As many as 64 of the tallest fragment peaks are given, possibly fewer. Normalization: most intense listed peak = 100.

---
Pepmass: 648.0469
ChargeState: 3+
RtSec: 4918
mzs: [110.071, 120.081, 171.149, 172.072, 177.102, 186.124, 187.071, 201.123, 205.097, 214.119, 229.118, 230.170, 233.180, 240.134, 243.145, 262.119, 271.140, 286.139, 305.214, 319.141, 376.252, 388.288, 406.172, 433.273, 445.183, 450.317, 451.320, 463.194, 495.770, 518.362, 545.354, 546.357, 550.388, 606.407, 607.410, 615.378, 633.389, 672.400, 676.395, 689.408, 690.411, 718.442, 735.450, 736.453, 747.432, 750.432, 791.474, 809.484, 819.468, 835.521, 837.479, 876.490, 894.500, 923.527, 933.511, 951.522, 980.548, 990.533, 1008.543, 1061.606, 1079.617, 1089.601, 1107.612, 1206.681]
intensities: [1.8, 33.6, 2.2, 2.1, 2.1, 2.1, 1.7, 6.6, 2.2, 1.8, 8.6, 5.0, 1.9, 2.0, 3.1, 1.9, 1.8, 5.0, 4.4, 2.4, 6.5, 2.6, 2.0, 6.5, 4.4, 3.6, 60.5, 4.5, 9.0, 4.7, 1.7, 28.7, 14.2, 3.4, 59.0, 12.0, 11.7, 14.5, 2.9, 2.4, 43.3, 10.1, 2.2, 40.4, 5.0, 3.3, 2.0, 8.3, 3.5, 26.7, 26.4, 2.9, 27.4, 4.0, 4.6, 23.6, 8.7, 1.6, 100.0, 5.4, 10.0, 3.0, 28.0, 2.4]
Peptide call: [TMTpro]-AGISGFGGGVVEGVK[TMTpro]
Assignment confidence: 0.99
Molecular formula: C75[13C]14H146N18[15N]4O25; Error: +0.4 ppm; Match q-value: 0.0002; Protein's organism: Rattus norvegicus; Neutral mass: 1941.119 Da
Explained peaks:
imm. F: 120.081
internal GGG: 172.072
internal GF-CO: 177.102
internal EG: 187.071
internal IS: 201.123
internal GF: 205.097
internal GGV: 214.119
internal VE: 229.118
internal GFG: 262.119
internal GGGV: 271.140
internal VEG: 286.139
whole tag: 305.214
internal GFGG: 319.141
b(1): 376.252
b(2): 433.273
y(1): 451.320
a(3): 518.362
b(3): 546.357
y(2): 550.388
y(3): 607.410
b(4)-H2O: 615.378
b(4): 633.389
b(5)-H2O: 672.400
b(5): 690.411
y(4)-H2O: 718.442
y(4): 736.453
a(6): 809.484
b(6)-H2O: 819.468
y(5): 835.521
b(6): 837.479
b(7)-H2O: 876.490
b(7): 894.500
a(8): 923.527
b(8)-H2O: 933.511
b(8): 951.522
a(9): 980.548
b(9)-H2O: 990.533
b(9): 1008.543
a(10): 1079.617
b(10)-H2O: 1089.601
b(10): 1107.612
b(11): 1206.681

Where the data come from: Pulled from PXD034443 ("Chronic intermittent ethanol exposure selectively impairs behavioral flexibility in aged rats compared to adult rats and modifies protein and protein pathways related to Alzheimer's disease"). Material from Rattus norvegicus was analysed. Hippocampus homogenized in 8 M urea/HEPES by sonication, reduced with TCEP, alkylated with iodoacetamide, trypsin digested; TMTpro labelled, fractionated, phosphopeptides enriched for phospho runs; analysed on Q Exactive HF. The peptides come from proteins digested with trypsin. Data acquired on Q Exactive HF.